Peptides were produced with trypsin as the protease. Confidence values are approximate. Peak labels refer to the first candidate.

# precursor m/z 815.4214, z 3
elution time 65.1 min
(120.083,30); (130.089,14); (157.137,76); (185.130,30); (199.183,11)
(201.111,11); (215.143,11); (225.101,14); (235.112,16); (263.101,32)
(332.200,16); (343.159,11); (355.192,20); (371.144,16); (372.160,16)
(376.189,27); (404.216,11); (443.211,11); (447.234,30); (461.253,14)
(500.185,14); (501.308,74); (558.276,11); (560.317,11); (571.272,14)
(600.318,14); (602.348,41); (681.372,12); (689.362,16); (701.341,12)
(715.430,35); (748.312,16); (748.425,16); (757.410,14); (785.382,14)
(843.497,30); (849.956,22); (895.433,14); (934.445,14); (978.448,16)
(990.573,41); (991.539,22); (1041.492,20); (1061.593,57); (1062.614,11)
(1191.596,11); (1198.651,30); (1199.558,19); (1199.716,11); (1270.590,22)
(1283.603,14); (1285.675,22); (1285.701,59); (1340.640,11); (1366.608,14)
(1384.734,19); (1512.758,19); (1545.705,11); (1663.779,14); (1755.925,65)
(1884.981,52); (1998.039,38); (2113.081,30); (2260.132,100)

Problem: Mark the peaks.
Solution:
y5 501.308
y6 602.348
y7 715.430
y8 843.497
y9 990.573
y10 1061.593
y11 1198.651
y12 1285.701
y13 1384.734
y14 1512.758
y15^2 849.956
y16 1755.925
y17 1884.981
y18 1998.039
y19 2113.081
y20 2260.132
b2 185.130
b3 332.200
b4 447.234
b5 560.317
b6 689.362
y1-NH3 130.089
y14-NH3^2 748.425
y17-NH3^2 934.445
b12-NH3 1366.608
a2 157.137
int IT 215.143
int SH 225.101
int FD-CO 235.112
int FD 263.101
int IFD 376.189
int SHAF 443.211
immonium F 120.083
y10 isotope 1062.614

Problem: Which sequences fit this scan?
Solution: AIFDLEGWQVSHAFQITPSVAK (99%)

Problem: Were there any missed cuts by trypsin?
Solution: No missed sites.

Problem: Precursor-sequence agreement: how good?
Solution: The theoretical m/z is 815.4251, which gives an error of -4.6 ppm.

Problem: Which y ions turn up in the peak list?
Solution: y5, y6, y7, y8, y9, y10, y11, y12, y13, y14, y15, y16, y17, y18, y19 and y20.